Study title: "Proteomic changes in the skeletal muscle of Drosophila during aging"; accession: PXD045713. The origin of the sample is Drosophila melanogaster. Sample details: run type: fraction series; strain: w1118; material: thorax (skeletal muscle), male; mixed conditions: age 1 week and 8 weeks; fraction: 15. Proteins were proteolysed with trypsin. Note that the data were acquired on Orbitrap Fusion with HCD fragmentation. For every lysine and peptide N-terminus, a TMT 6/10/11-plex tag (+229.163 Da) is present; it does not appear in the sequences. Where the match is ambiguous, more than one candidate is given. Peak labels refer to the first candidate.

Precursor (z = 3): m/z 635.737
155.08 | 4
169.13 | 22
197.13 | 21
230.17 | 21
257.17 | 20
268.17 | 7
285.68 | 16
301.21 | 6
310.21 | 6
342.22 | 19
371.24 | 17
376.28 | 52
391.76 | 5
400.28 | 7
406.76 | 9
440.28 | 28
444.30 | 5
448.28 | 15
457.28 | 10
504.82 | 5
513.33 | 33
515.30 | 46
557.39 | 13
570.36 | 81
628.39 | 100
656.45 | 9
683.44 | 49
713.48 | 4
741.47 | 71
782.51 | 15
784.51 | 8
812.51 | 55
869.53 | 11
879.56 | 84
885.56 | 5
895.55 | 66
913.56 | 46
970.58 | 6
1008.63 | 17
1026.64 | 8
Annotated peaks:
- PV-CO internal, 169.13
- PV internal, 197.13
- whole tag, 230.17
- y2^2+, 257.17
- y3^2+, 285.68
- b1, 301.21
- LPV internal, 310.21
- y4^2+, 342.22
- y1, 376.28
- y5^2+, 391.76
- b2, 400.28
- y6^2+, 440.28
- y2, 513.33
- b3, 515.30
- y3, 570.36
- b4, 628.39
- y4, 683.44
- a5, 713.48
- b5, 741.47
- y5, 782.51
- a6, 784.51
- b6, 812.51
- y6, 879.56
- a7, 885.56
- b7-H2O, 895.55
- b7, 913.56
- b8-H2O, 1008.63
- b8, 1026.64
Possible sequences:
1. AVDLLATLPVLGHK (prob. 0.99)
PTMs: only the fixed ones
Theoretical neutral mass: 1904.1865 Da
Share of listed intensity explained: 89%
Cleavages seen: 13 of 13
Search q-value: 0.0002
Precursor neutral mass: 1904.189 Da
Order not shown by the fragments: none